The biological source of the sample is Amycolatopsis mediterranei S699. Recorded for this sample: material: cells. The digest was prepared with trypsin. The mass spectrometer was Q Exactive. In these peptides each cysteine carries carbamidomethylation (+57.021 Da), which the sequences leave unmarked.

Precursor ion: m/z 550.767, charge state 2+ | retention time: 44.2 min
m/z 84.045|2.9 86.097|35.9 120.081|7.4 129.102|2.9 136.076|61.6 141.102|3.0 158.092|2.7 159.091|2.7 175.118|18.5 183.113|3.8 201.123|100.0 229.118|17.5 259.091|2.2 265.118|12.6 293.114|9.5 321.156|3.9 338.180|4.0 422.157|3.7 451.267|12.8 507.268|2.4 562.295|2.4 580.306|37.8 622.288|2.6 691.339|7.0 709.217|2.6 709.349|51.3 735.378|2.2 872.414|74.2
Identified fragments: 175.12: y1 +R, 338.18: y2 +Y, 451.27: y3 +L, 580.31: y4 +E, 709.35: y5 +E, 872.41: y6 +Y, 229.12: b2 +DL, 158.09: y1-17, 321.16: y2-17, 562.30: y4-18, 691.34: y5-18, 201.12: a2, 259.09: int. EE, 265.12: int. YE-28, 293.11: int. YE, 422.16: int. YEE, 84.05: imm E-18, 86.10: imm L/I, 136.08: imm Y
Proposed peptide: DLYEELYR
Estimated confidence: firm
Elemental formula: C50H73N11O17; Calculated monoisotopic mass: 1099.5186 Da; Matched intensity: 94%; Cleavages seen: 6 of 7; Taxon: Amycolatopsis mediterranei; Neutral mass: 1099.519 Da